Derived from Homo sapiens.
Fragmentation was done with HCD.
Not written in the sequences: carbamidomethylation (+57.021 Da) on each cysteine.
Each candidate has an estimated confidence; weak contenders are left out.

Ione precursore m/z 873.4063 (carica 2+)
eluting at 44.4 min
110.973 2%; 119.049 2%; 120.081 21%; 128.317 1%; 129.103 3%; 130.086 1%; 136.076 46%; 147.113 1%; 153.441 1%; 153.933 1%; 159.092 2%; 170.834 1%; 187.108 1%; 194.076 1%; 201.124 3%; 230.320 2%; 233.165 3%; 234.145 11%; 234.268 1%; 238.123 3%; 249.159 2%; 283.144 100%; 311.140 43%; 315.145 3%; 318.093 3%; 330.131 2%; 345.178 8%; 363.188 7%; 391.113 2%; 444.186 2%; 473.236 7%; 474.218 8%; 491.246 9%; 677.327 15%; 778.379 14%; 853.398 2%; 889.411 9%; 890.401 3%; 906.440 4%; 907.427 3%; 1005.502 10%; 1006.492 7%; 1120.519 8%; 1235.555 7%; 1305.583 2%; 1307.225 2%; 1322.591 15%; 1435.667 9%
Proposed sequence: YFLSDDVQTWQESK
Certainty: 99%
Mods: none
Chemical formula: C79H112N18O27
Mass error: +2.1 ppm
Assignments: 120.081: immonium F, 129.103: y1-H2O, 130.086: y1-NH3, 136.076: immonium Y, 147.113: y1, 159.092: immonium W, 201.124: LS internal, 234.145: y2, 283.144: a2, 311.140: b2, 315.145: WQ internal, 318.093: SDD internal, 330.131: DDV internal, 345.178: y3-H2O, 363.188: y3, 444.186: WQE internal, 473.236: y4-H2O, 474.218: y4-NH3, 491.246: y4, 677.327: y5, 778.379: y6, 889.411: y7-NH3, 906.440: y7, 1005.502: y8, 1120.519: y9, 1235.555: y10, 1322.591: y11, 1435.667: y12